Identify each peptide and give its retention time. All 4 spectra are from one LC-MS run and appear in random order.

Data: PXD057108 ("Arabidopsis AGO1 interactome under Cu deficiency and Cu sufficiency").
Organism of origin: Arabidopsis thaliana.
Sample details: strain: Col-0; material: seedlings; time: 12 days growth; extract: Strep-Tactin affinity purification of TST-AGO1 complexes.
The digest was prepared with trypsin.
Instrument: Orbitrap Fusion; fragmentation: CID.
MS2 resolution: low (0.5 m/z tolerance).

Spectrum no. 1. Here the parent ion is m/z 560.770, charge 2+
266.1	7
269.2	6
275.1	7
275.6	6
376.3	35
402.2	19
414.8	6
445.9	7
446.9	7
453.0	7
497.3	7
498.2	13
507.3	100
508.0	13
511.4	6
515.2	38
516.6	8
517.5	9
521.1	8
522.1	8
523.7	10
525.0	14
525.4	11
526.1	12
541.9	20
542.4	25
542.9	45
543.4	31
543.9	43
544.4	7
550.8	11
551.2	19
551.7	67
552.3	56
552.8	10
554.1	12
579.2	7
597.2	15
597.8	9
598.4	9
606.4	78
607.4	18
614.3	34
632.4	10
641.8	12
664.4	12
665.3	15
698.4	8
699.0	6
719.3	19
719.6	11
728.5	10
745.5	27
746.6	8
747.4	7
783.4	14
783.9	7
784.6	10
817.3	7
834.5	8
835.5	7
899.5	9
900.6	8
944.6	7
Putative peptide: DGNDLVMTQK 99%
Peak identities: 507.3: y4 | 606.4: y5 | 551.7: parent-H2O++ | 515.2: b5 | 376.3: y3 | 614.3: b6 | 745.5: b7 | 402.2: b4 | 719.3: y6 | 607.4: y5 isotope | 597.2: b6-NH3 | 498.2: b5-NH3 | 746.6: b7 isotope | 834.5: y7 | 497.3: b5-H2O | 275.1: y2 | 269.2: b3-H2O
Retention time: 33.1 min

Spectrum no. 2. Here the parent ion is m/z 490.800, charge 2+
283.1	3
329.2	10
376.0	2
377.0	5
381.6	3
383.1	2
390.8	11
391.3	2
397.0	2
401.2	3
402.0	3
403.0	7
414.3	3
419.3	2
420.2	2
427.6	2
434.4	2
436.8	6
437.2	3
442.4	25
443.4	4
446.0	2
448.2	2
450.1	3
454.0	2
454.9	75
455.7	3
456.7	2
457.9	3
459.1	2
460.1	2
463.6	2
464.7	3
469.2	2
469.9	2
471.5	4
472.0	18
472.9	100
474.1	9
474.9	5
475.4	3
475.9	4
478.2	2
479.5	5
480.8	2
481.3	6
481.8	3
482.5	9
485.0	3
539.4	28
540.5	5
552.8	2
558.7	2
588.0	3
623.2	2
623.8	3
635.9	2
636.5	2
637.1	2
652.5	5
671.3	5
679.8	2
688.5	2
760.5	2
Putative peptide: SLQIPLPGR 95%
Peak identities: 539.4: y5 or b5 | 442.4: y4 or b4 | 390.8: y7++ | 329.2: b3 or y3
Retention time: 48.7 min

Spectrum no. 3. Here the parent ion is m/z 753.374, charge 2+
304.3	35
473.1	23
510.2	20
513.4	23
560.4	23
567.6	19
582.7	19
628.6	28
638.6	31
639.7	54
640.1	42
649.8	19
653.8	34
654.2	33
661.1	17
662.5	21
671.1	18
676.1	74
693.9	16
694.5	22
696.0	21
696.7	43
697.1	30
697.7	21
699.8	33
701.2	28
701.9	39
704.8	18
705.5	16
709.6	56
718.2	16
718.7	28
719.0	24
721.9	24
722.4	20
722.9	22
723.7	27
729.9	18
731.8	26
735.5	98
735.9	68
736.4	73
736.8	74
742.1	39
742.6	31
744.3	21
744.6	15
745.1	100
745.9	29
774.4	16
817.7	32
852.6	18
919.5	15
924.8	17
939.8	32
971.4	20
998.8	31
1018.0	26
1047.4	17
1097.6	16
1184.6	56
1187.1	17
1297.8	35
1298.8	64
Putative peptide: HALSTGSFASTSSPR 99%
Peak identities: 1184.6: y12 | 304.3: b3-H2O | 1297.8: y13 | 744.3: parent-H2O++ | 510.2: b5 | 567.6: b6 | 852.6: y8 | 705.5: y7 | 1097.6: y11
Retention time: 28.3 min

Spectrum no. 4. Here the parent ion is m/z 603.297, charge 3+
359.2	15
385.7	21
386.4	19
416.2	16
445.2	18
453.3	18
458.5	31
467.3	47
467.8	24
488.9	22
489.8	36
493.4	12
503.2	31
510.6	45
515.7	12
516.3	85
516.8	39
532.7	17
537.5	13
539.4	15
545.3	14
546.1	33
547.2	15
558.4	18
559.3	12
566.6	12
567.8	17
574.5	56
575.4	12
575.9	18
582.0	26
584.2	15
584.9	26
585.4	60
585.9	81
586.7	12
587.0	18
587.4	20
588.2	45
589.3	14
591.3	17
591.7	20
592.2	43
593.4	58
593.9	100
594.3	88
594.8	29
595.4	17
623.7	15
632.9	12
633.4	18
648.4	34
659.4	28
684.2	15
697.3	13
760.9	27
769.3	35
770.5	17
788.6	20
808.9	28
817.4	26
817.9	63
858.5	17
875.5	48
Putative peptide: SGPRPQFYSEDQQIR 99%
Peak identities: 593.4: y9++ | 574.5: y14+++ | 875.5: y7 | 467.3: b8++ | 659.4: y5 | 760.9: b13++ | 817.4: b14++ | 385.7: b7++ | 788.6: y6 | 416.2: y3 | 632.9: b11++
Retention time: 33.6 min